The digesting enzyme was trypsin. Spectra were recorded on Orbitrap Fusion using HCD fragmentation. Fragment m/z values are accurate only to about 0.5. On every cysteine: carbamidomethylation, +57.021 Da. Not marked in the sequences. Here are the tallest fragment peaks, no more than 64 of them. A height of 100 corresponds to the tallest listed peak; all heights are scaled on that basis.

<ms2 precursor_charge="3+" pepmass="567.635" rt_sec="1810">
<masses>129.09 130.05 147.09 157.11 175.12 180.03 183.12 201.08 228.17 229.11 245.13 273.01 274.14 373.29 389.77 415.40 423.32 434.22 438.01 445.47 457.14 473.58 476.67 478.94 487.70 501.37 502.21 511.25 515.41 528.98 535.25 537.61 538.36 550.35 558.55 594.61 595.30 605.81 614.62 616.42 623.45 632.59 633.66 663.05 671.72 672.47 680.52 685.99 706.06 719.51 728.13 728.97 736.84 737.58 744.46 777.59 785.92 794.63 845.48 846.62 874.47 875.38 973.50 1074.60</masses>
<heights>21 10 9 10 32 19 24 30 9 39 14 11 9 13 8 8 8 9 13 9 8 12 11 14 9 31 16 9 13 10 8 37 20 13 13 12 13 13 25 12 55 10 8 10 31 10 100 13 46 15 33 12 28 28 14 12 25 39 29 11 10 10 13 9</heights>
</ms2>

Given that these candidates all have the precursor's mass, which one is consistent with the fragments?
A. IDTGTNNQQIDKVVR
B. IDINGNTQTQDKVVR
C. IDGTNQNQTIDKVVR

B, namely IDINGNTQTQDKVVR.

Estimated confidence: near certain
Labelled peaks: y(1)-H2O+ = 157.11, y(1)+ = 175.12, a(2)+ = 201.08, b(2)+ = 229.11, y(2)+ = 274.14, y(3)+ = 373.29, y(7)++ = 423.32, y(4)+ = 501.37, b(10)-NH3++ = 535.25, y(9)++ = 537.61, y(10)++ = 595.30, y(5)+ = 616.42, y(11)++ = 623.45, y(12)++ = 680.52, y(13)++ = 736.84, y(6)+ = 744.46, y(14)++ = 794.63, y(7)+ = 845.48, y(7)+ isotope = 846.62, y(8)+ = 973.50, y(9)+ = 1074.60